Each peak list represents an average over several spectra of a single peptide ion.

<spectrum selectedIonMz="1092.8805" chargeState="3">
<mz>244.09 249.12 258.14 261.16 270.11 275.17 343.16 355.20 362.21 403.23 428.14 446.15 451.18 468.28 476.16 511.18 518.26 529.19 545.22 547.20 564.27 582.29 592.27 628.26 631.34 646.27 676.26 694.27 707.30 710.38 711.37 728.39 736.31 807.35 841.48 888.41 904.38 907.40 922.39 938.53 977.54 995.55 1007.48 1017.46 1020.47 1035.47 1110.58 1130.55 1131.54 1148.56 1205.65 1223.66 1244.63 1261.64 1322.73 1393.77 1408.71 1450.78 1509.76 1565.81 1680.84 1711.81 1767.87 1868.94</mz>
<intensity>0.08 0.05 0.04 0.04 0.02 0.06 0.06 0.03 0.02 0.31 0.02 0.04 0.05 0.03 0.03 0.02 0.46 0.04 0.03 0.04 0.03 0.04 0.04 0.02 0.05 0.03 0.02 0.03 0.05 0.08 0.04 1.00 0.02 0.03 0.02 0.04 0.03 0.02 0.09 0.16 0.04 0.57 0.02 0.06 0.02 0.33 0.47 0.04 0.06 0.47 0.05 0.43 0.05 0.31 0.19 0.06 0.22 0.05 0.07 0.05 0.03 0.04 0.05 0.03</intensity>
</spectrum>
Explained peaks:
N[Deamidated]GA internal: 244.09
FT internal: 249.12
y2-NH3: 258.14
LF internal: 261.16
DGP internal: 270.11
y2: 275.17
N[Deamidated]GAV internal: 343.16
LFT internal: 362.21
y4: 403.23
FTSD internal: 451.18
y5: 518.26
a5: 564.27
PLN[Deamidated]GAQ internal: 582.29
b5: 592.27
y6: 631.34
b6: 707.30
y7: 728.39
y8: 841.48
b8-H2O: 904.38
b8: 922.39
y9: 938.53
y10: 995.55
a9: 1007.48
b9-H2O: 1017.46
b9: 1035.47
y11: 1110.58
b10-H2O: 1130.55
b10: 1148.56
y12-H2O: 1205.65
y12: 1223.66
b11-NH3: 1244.63
b11: 1261.64
y13: 1322.73
y14: 1393.77
b12: 1408.71
y15: 1450.78
b13: 1509.76
y16: 1565.81
y17: 1680.84
b15: 1711.81
y18: 1767.87
Hits:
- KN[Deamidated]GQYDNTIILFTSDN[Deamidated]GAVIDGPLPLN[Deamidated]GAQK (high)
Calculated monoisotopic mass: 3275.6198 Da | Organism: Escherichia coli | Residues the ladder does not order: K1-Y5, N7-T8, G28-A29, Q30-K31

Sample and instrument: The sample is from Escherichia coli. The experiment used HCD for fragmentation.